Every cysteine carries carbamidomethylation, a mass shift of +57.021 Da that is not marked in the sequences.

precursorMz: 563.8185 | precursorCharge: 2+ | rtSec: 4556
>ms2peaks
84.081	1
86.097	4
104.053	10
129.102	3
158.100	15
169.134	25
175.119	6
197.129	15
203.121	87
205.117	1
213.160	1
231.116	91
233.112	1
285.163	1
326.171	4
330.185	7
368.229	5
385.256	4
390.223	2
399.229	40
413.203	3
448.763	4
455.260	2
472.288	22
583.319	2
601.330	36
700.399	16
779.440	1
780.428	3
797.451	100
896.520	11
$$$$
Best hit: MVVPVESPLR, 0.99
Modified residues: none
Elemental formula: C50H87N13O14S
Error: +0.7 ppm
Share of listed intensity explained: 95%
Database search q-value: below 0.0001
What each peak is: 175.12 [y1+]; 385.26 [y3+]; 472.29 [y4+]; 601.33 [y5+]; 700.40 [y6+]; 797.45 [y7+]; 399.23 [y7++]; 896.52 [y8+]; 448.76 [y8++]; 231.12 [b2+]; 330.19 [b3+]; 368.23 [y3-NH3+]; 455.26 [y4-NH3+]; 583.32 [y5-H2O+]; 779.44 [y7-H2O+]; 780.43 [y7-NH3+]; 390.22 [y7-H2O++]; 203.12 [a2+]; 169.13 [internal VP-CO]; 197.13 [internal VP]; 326.17 [internal PVE]; 413.20 [internal PVES]; 86.10 [immonium L/I]; 104.05 [immonium M]

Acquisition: The sample was prepared from Dicentrarchus labrax. Digest: trypsin. These spectra were measured on Q Exactive.